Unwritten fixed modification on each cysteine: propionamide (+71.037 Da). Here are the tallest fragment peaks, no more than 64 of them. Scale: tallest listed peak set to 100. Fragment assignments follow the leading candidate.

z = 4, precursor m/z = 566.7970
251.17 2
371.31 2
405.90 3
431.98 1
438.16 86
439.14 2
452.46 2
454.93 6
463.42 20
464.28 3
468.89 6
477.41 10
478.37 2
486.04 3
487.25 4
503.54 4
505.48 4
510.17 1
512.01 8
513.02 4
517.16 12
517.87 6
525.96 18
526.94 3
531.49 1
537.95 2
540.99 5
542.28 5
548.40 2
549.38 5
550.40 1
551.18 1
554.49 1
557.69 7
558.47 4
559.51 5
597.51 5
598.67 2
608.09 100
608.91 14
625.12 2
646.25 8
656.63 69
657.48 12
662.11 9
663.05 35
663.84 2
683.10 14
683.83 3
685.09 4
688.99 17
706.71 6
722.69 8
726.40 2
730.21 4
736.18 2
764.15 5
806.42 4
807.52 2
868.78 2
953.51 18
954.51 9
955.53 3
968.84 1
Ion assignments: {"y9 2+": 486.04, "y10 2+": 559.51, "y11 2+": 608.09, "y12 2+": 656.63, "y12 3+": 438.16, "y13 2+": 730.21, "y17 3+": 663.05, "b6": 806.42, "b7": 953.51, "b8 2+": 525.96, "b7 2+ or y9-NH3 2+": 477.41, "b6 isotope": 807.52, "b7 isotope": 954.51}
First choice: FMLHYNFPPFSVGEVKPVR 99%
Share of listed intensity explained: 59%; Observed mass: 2263.159 Da

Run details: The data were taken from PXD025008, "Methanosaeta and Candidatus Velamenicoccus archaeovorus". Recorded for this sample: run type: fraction series; organism: Methanosaeta and Candidatus Velamenicoccus archaeovorus (enrichment culture); material: cells; medium: methanogenic medium with limonene as carbon source; extract: 10 000 S pellet (10kS cells); fraction: gel slice 04. The protease used was trypsin. Fragment spectra were generated by CID and measured on LTQ Orbitrap Velos. Expect fragment mass errors of up to 0.5 m/z.